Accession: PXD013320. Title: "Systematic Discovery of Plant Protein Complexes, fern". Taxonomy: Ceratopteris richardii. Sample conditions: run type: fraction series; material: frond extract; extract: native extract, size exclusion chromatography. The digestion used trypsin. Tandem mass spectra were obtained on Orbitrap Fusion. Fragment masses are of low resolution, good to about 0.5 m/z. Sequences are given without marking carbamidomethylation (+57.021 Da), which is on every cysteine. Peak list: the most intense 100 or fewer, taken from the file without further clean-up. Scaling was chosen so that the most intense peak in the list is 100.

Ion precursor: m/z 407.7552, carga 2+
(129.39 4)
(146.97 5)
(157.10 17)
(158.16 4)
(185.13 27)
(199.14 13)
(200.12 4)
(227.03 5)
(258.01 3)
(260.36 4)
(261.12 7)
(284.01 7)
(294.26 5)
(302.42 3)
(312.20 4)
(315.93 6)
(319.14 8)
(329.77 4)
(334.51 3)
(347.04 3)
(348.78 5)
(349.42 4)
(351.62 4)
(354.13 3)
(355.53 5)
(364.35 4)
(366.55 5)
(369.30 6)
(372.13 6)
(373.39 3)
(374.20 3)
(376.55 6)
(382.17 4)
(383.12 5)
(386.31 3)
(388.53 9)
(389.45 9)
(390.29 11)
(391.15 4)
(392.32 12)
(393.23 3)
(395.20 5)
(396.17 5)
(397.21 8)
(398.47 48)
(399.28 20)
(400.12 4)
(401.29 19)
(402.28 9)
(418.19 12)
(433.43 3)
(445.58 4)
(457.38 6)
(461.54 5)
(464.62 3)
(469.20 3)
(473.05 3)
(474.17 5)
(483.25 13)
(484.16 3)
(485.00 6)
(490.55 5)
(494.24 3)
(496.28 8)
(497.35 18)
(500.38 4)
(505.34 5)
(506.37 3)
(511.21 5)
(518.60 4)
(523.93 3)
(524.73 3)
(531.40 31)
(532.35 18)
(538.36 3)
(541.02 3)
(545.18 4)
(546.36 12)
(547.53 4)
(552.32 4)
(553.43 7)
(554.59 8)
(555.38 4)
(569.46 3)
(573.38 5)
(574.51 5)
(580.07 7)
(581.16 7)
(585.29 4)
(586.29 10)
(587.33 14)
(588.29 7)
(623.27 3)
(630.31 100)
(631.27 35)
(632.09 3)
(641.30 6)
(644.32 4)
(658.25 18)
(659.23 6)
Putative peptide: AIVIVGDK [0.99]
Theoretical neutral mass: 813.4960 Da; Precursor mass error: -0.2 ppm; Bond coverage: 5 of 7; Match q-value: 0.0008; Protein: Small ribosomal subunit protein uS5c (KP509_31G051100, A0A8T2QZX0); Residues: 145-152; Organism: Ceratopteris richardii; Neutral mass: 813.496 Da
Marked peaks: 630.31 = y6+; 398.47 = p-H2O++; 631.27 = y6+ isotope; 531.40 = y5+; 185.13 = b2+; 157.10 = a2+; 418.19 = y4+; 319.14 = y3+; 397.21 = b4+; 496.28 = b5+; 553.43 = b6+